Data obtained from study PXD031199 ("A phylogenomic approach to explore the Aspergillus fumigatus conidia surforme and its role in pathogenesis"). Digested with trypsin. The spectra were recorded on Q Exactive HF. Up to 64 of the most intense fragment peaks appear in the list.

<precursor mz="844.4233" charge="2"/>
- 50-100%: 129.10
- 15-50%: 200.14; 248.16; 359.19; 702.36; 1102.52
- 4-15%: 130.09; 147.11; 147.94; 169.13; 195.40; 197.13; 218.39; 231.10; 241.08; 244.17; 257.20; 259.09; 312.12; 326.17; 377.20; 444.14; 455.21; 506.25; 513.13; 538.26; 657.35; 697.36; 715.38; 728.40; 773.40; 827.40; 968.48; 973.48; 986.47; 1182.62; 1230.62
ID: EEAKKEEAAPVEETK (confidence 0.99)
Modified residues: none
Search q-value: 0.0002
Observed mass: 1686.832 Da
Order not shown by the fragments: A3-K4, E7-A8, P10-V11
Fragment assignments:
| m/z | ion |
|---|---|
| 129.10 | y1-H2O |
| 702.36 | y6 |
| 248.16 | y2 |
| 200.14 | int. AK |
| 359.19 | y3-H2O |
| 1102.52 | y10 |
| 259.09 | b2 |
| 506.25 | y4 |
| 455.21 | int. PVEE |
| 1230.62 | y11 |
| 169.13 | int. PV-CO |
| 147.11 | y1 |
| 773.40 | y7 |
| 231.10 | a2 |
| 377.20 | y3 |
| 312.12 | b3-H2O |
| 986.47 | b9 |
| 973.48 | y9 |
| 968.48 | b9-H2O |
| 326.17 | int. PVE |
| 130.09 | y1-NH3 |
| 241.08 | b2-H2O |
| 257.20 | int. KK |
| 697.36 | b6-H2O |
| 197.13 | int. PV |